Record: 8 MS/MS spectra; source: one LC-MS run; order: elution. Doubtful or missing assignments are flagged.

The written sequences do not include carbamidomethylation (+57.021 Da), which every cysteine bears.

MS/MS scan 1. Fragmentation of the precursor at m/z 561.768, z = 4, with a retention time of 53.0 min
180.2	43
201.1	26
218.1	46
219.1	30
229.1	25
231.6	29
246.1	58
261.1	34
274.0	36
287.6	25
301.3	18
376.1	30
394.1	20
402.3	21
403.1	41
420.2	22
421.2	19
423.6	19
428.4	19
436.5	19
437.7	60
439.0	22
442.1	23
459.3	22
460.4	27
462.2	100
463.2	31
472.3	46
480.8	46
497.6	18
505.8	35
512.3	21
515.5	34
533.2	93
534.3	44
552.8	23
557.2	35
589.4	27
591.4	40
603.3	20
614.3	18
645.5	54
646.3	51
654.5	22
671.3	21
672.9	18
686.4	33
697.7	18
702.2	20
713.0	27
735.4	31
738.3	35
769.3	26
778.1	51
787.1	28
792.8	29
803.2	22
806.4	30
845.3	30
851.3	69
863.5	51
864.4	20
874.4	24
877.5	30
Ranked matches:
* THHIISNASCTTN[+0.9840]CLAPFAK, probability 0.85
Annotation: y2 +AK (218.1); y4 +PF (462.2); y4++ (231.6); y5 +A (533.2); y7 +CL (806.4); y14++ (778.1); b3 +THH (376.1); b7 (803.2); b8 +A (874.4); b8++ (437.7); b12+++ (442.1); y2-NH3 (201.1); b6-H2O (671.3); precursor-H2O++++ (557.2); y4 iso1 (463.2); y5 iso1 (534.3)

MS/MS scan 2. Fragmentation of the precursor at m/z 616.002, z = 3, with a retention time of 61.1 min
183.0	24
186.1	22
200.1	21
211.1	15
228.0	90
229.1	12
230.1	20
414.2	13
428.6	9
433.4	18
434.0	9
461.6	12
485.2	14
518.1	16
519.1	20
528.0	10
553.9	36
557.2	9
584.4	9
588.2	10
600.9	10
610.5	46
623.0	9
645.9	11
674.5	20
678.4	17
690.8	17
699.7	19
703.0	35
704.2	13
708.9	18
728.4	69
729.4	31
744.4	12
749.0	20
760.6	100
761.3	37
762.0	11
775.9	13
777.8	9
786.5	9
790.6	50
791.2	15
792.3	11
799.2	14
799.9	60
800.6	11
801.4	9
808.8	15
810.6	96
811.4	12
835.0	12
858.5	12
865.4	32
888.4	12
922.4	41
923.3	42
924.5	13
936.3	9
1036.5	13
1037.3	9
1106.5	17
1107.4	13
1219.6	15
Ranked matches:
* LNVN[+0.9840]GGAIAIGHPIGASGAR, probability 0.95
Annotation: y6 (518.1); y8 +PI (728.4); y9 +H (865.4); y9++ (433.4); y10 +G (922.4); y10++ (461.6); y12 +AI (1106.5); y12++ (553.9); y13 +I (1219.6); y13++ (610.5); y14++ +A (645.9); y15++ +G (674.5); y16++ +G (703.0); y17++ +N[+0.9840] (760.6); b2 +LN (228.0); b2-NH3 (211.1); a2 (200.1); a4 (414.2); y8 iso1 (729.4); y12 iso1 (1107.4)

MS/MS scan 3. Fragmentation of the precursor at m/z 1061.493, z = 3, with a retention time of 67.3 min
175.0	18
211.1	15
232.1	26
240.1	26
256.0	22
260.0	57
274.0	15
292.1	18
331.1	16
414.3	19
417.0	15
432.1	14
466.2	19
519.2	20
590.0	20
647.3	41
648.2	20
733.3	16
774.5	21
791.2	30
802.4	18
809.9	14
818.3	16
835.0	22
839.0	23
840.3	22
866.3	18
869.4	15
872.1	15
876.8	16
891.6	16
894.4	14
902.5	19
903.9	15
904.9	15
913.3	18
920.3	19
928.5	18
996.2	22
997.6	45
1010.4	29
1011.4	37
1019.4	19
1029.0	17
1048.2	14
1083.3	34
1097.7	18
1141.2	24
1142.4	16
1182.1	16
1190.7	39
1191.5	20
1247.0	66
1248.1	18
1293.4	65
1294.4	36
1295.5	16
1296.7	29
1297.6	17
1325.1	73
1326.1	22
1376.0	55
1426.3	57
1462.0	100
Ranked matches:
* VCATTGVIVSAHTSLCCAPIYENGTDEQK selected as M+1, probability 0.99
Annotation: y4 (519.2); y7 +NGT (791.2); y8 +E (920.3); y9 +Y (1083.3); y11 +PI (1293.4); y11++ (647.3); y19++ (1097.7); y20++ +S (1141.2); y21++ +V (1190.7); y22++ +I (1247.0); y23++ +V (1296.7); y24++ +G (1325.1); y25++ +T (1376.0); y26++ +T (1426.3); y27++ +A (1462.0); b2 +VC (260.0); b3 +A (331.1); b4 +T (432.1); b6 +TG (590.0); b8 +VI (802.4); a2 (232.1); y11 iso1 (1294.4)

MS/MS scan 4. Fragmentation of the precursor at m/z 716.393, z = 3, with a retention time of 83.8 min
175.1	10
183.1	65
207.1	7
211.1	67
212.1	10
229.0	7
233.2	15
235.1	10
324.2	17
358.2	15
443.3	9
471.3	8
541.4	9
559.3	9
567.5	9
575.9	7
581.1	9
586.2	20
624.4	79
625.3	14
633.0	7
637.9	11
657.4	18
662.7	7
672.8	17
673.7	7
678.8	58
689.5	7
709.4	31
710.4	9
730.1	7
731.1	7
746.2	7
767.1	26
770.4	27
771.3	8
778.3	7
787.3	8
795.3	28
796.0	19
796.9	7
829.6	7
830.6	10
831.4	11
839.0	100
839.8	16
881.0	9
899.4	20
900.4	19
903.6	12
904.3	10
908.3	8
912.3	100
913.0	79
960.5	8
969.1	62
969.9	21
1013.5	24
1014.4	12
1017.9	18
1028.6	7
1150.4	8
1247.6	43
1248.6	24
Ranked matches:
* LPIFSGN[+0.9840]GLPHNELAAQIVR, probability 0.98
Annotation: y1 +R (175.1); y5 (586.2); y6 +A (657.4); y7 +L (770.4); y8 +E (899.4); y9 +N (1013.5); y10 +H (1150.4); y10++ (575.9); y11 +P (1247.6); y11++ (624.4); y13++ +GL (709.4); y14++ +N[+0.9840] (767.1); y15++ +G (795.3); y16++ +S (839.0); y17++ +F (912.3); y18++ +I (969.1); y19++ +P (1017.9); y19+++ (678.8); b2 +LP (211.1); b3 +I (324.2); b4 +F (471.3); b8 (787.3); b13++ (689.5); b17++ (881.0); y17-H2O++ (903.6); a2 (183.1); y7 iso1 (771.3); y9 iso1 (1014.4)

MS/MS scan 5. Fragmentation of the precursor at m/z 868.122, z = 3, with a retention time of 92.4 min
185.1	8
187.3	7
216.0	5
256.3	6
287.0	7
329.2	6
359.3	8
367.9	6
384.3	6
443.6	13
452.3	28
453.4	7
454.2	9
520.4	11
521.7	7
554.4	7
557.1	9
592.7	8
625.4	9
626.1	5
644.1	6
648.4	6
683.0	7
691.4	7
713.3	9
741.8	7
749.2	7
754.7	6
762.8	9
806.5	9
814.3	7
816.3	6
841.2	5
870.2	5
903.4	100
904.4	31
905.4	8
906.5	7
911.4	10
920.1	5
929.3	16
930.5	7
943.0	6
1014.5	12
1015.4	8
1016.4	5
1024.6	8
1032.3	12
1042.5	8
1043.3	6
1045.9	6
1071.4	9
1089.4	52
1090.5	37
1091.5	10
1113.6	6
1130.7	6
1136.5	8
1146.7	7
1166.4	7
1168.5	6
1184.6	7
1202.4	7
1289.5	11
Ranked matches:
* MVGVGESVGIIAAQSIGEPGTQLTMR selected as M+1, probability 0.99
Annotation: y4 (520.4); y6 +TQ (749.2); y7 +G (806.5); y8 +P (903.4); y8++ (452.3); y9 +E (1032.3); y10 +G (1089.4); y11 +I (1202.4); y12 +S (1289.5); b9 (816.3); b10 +I (929.3); b11 +I (1042.5); b12 +A (1113.6); y10-H2O (1071.4); b10-H2O (911.4); b11-H2O (1024.6); a11 or y9-H2O (1014.5); y8 iso1 (904.4); b10 iso1 (930.5); b11 iso1 (1043.3); y10 iso1 (1090.5)

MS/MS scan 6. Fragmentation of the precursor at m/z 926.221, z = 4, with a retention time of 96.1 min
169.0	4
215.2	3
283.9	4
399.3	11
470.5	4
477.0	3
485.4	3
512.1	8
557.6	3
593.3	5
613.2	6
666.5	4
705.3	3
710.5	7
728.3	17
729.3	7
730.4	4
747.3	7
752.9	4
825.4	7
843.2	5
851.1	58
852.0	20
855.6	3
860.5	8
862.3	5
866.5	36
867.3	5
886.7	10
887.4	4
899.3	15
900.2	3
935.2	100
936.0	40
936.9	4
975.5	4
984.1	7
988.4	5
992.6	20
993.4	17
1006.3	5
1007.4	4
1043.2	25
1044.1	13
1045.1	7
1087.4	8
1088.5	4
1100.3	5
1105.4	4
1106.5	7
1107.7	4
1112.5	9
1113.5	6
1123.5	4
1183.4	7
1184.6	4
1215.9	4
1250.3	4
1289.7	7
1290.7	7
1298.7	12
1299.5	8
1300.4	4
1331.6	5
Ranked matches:
* GSITSVQAVYVPADDLTDPAPATTFAHLDATTVLSR selected as M+1, probability 0.55
* GSITSVQ[+0.9840]AVYVPADDLTDPAPATTFAHLDATTVLSR, probability 0.20
The 1 Da shift has two readings: isotope or deamidation.
Annotation (best match): y7 (747.3); y9 +LD (975.5); y10 +H (1112.5); y16++ (851.1); y17++ +A (886.7); y18++ +P (935.2); y19++ +D (992.6); y20++ +T (1043.2); y24++ (1250.3); y25++ +P (1298.7); y25+++ (866.5); y26+++ +V (899.3); b9-H2O (825.4); y10 iso1 (1113.5)

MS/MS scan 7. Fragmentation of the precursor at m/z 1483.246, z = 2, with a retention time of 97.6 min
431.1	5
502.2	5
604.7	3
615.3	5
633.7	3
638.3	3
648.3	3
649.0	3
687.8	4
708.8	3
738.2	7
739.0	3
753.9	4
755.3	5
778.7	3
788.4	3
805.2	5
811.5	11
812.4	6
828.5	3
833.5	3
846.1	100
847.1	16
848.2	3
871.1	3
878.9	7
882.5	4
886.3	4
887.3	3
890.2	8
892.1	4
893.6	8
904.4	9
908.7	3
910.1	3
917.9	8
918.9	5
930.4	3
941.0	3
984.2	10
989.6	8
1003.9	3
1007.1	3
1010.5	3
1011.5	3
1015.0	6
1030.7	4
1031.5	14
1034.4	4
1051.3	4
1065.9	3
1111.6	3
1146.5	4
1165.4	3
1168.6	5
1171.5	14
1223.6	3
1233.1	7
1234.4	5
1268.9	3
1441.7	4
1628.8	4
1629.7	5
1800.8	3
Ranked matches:
* SELAGTDMVFITAGMGGGTGTGAAPVIANVAK selected as M+1, probability 0.90
Annotation: y4 (431.1); y5 +A (502.2); y6 +I (615.3); y8 +PV (811.5); y9 +A (882.5); y11 +GA (1010.5); y12 +T (1111.6); y13 +G (1168.6); y19 (1628.8); y21 +TA (1800.8); y23++ +FI (1031.5); b8 (805.2); b9 +V (904.4); b10 +F (1051.3); b9-H2O (886.3); b11-H2O (1146.5); y8 iso1 (812.4); b9-H2O iso1 (887.3); y19 iso1 (1629.7)

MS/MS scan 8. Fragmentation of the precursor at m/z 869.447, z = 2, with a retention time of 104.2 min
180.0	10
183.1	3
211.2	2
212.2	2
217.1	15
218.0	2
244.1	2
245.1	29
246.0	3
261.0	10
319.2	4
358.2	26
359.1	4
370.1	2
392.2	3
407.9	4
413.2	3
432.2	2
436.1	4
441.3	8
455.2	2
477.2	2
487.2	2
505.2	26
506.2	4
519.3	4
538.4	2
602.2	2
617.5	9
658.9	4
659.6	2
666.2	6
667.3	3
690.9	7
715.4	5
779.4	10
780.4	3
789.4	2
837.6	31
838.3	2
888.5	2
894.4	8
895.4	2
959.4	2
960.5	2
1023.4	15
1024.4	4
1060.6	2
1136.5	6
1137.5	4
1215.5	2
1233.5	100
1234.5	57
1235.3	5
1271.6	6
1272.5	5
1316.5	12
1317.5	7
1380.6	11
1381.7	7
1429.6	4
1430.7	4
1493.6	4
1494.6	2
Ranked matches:
* PFLM[+15.9949]PIEDIFSISGR, probability 0.99
Annotation: y3 +SGR (319.2); y4 +I (432.2); y5 +S (519.3); y6 +F (666.2); y7 +I (779.4); y8 +D (894.4); y9 +E (1023.4); y10 +I (1136.5); y11 +P (1233.5); y11++ (617.5); y12 +M[+15.9949] (1380.6); y12++ (690.9); y13 +L (1493.6); b2 +PF (245.1); b3 +L (358.2); b4 +M[+15.9949] (505.2); b5 +P (602.2); b6 +I (715.4); b8 +ED (959.4); y11-H2O (1215.5); b4-H2O (487.2); a2 (217.1); a4 (477.2); b3 iso1 (359.1); b4 iso1 (506.2); y6 iso1 (667.3); y7 iso1 (780.4); y8 iso1 (895.4); y9 iso1 (1024.4); y10 iso1 (1137.5); y11 iso1 (1234.5); y12 iso1 (1381.7); y13 iso1 (1494.6)

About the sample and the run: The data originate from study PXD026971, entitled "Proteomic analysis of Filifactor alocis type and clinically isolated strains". The sample was prepared from Filifactor alocis. The study compares the whole proteomes of a Filifactor alocis reference strain and nine clinical oral isolates by label-free quantification, in triplicate cultures per strain. Strains carrying the RTX toxin gene ftxA are compared with strains lacking it. Sample details: material: cells; medium: fastidious anaerobe agar; time: 3 days; extract: tryptic digest (PreOmics iST). The proteins were cleaved with trypsin. Fragmentation: HCD; instrument: Orbitrap Fusion. Fragment m/z values are accurate only to about 0.5.